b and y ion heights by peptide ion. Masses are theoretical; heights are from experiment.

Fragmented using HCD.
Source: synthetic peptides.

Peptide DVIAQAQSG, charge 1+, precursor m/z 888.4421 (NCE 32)
163.071;2 y2, 215.103;73 b2,
291.130;12 y3, 328.187;100 b3,
362.167;5 y4, 399.224;57 b4,
490.226;5 y5, 527.282;16 b5,
561.263;3 y6, 598.320;29 b6,
726.378;1 b7, 813.410;1 b8

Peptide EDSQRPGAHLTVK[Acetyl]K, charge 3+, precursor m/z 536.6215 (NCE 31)
147.113;33 y1, 245.077;10 b2,
315.713;3 y5^2, 317.218;53 y2,
384.242;29 y6^2, 416.287;19 y3,
489.723;74 b9^2, 496.798;35 y9^2,
517.334;94 y4, 546.265;20 b10^2,
574.849;16 y10^2, 596.789;17 b11^2,
616.269;5 b5, 630.419;70 y5,
638.878;11 y11^2, 646.323;11 b12^2,
682.394;100 y12^2, 731.376;29 b13^2,
739.907;54 y13^2, 767.477;5 y6,
841.380;44 b8, 978.439;15 b9,
992.589;4 y9, 1291.639;3 b12

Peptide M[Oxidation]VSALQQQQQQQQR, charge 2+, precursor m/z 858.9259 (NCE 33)
175.119;34 y1, 247.111;90 b2,
303.178;41 y2, 334.143;44 b3,
405.180;45 b4, 431.236;55 y3,
518.264;29 b5, 536.268;1 y8^2,
559.295;56 y4, 646.323;12 b6,
656.839;4 y10^2, 687.353;54 y5,
692.358;2 y11^2, 735.874;2 y12^2,
774.381;8 b7, 815.412;66 y6,
902.440;5 b8, 943.470;75 y7,
1030.499;4 b9, 1071.529;94 y8,
1158.557;2 b10, 1199.588;100 y9,
1312.672;48 y10, 1383.709;29 y11,
1414.674;1 b12, 1470.741;44 y12,
1569.809;1 y13

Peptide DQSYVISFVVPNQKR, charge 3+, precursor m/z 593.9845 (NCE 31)
175.119;7 y1, 244.093;64 b2,
273.161;1 y4^2, 303.214;2 y2,
321.688;25 y5^2, 331.125;14 b3,
371.222;8 y6^2, 420.756;4 y7^2,
431.272;1 y3, 494.188;2 b4,
494.290;9 y8^2, 537.806;27 y9^2,
545.315;4 y4, 593.257;2 b5,
594.348;33 y10^2, 642.368;100 y5,
643.883;18 y11^2, 725.414;11 y12^2,
741.437;33 y6, 768.930;20 y13^2,
840.505;21 y7, 987.573;12 y8,
1074.605;25 y9, 1187.690;8 y10,
1286.758;1 y11

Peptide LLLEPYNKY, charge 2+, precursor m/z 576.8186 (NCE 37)
182.081;6 y1, 227.175;100 b2,
310.176;25 y2, 340.259;9 b3,
342.671;12 y5^2, 407.193;11 y6^2,
424.219;31 y3, 469.302;2 b4,
587.282;10 y4, 684.335;71 y5,
813.378;5 y6, 926.462;7 y7,
1039.546;2 y8

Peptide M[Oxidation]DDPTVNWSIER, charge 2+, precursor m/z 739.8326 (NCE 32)
175.119;14 y1, 263.070;46 b2,
304.162;8 y2, 378.097;48 b3,
417.246;6 y3, 475.149;1 b4,
504.278;26 y4, 551.288;16 y9^2,
576.197;3 b5, 675.265;3 b6,
690.357;20 y5, 789.308;1 b7,
804.400;60 y6, 903.468;24 y7,
1004.516;17 y8, 1101.569;100 y9,
1216.596;13 y10, 1331.623;5 y11

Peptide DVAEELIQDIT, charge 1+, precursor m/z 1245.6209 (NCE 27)
215.103;2 b2, 286.140;4 b3,
415.182;9 b4, 476.235;4 y4,
544.225;40 b5, 589.319;3 y5,
657.309;100 b6, 702.403;1 y6,
770.393;46 b7, 898.452;7 b8,
1013.479;21 b9, 1126.563;5 b10

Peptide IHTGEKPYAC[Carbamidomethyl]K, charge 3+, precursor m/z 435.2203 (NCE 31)
147.113;18 y1, 251.150;91 b2,
307.143;37 y2, 319.652;86 y5^2,
352.198;12 b3, 378.181;41 y3,
383.699;8 y6^2, 409.219;6 b4,
448.221;4 y7^2, 476.731;26 y8^2,
527.255;86 y9^2, 538.262;11 b5,
541.244;46 y4, 579.274;6 b10^2,
595.785;19 y10^2, 638.297;100 y5,
766.392;11 y6, 952.456;7 y8,
1053.503;4 y9